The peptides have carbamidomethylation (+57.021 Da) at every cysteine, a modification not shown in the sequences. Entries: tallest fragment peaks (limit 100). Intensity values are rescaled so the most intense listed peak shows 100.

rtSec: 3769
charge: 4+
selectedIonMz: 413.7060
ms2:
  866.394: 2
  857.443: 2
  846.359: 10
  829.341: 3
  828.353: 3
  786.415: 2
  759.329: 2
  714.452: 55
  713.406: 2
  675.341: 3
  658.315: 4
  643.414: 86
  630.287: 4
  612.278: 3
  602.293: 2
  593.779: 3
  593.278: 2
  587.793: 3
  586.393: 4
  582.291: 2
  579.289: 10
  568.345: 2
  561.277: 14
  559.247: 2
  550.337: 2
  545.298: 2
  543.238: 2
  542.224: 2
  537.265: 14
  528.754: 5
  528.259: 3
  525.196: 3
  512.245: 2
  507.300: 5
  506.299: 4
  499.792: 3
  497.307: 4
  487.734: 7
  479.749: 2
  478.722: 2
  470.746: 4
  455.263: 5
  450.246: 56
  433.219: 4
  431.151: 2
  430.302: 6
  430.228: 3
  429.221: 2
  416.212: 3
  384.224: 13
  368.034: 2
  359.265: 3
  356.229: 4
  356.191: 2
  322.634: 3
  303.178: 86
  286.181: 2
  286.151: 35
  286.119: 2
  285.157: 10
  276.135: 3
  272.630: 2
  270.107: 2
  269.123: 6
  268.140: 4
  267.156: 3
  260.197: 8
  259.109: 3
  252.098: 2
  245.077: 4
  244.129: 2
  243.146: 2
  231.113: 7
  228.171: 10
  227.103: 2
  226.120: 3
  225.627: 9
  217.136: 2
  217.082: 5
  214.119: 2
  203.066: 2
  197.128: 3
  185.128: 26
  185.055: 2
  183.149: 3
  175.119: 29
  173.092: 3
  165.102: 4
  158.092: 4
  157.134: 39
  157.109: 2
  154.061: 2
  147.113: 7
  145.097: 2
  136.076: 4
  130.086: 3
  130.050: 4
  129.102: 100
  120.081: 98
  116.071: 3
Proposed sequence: VKSDNNKATDEFQR (confidence 99%)
Modifications: none; Formula: C68H110N22O26; Calculated mass: 1650.7962 Da; Precursor mass error: -0.8 ppm; Matched intensity: 45%; Backbone bonds with an ion: 10 of 13; Source protein: Small ribosomal subunit protein bS6 (rpsF, P66595); Taxon: Staphylococcus aureus
What each peak is: 120.081 = Imm-F | 303.178 = y2 | 450.246 = y3 | 286.151 = y2-NH3 | 175.119 = y1 | 537.265 = b10^2 | 561.277 = y4-H2O | 579.289 = y4 | 228.171 = b2 | 225.627 = y3^2 | 217.082 = internal-TD | 528.754 = b10-NH3^2 | 433.219 = y3-NH3 | 658.315 = b6 | 470.746 = b9-H2O^2 | 245.077 = internal-DE | 158.092 = y1-NH3 | 430.228 = b4 | 528.259 = b10-H2O^2 | 593.779 = b11-NH3^2+i | 416.212 = internal-KATD | 173.092 = internal-AT | 276.135 = internal-FQ | 866.394 = y7 | 203.066 = internal-SD | 786.415 = b7 | 157.109 = y1-H2O | 243.146 = internal-NK | 593.278 = b11-NH3^2 | 431.151 = internal-SDNN | 857.443 = b8 | 145.097 = internal-AT-CO | 185.055 = internal-SD-H2O | 479.749 = b9^2
Probable second peptide in the scan: LAGGVAVIK (2+, m/z 414.27): 147.113 = y1 | 185.128 = b2 | 260.197 = y2 | 359.265 = y3 | 430.302 = y4 | 568.345 = b7 | 586.393 = y6 | 643.414 = y7 | 714.452 = y8

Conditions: The sample was prepared from Staphylococcus aureus. Proteins were cut into peptides with trypsin.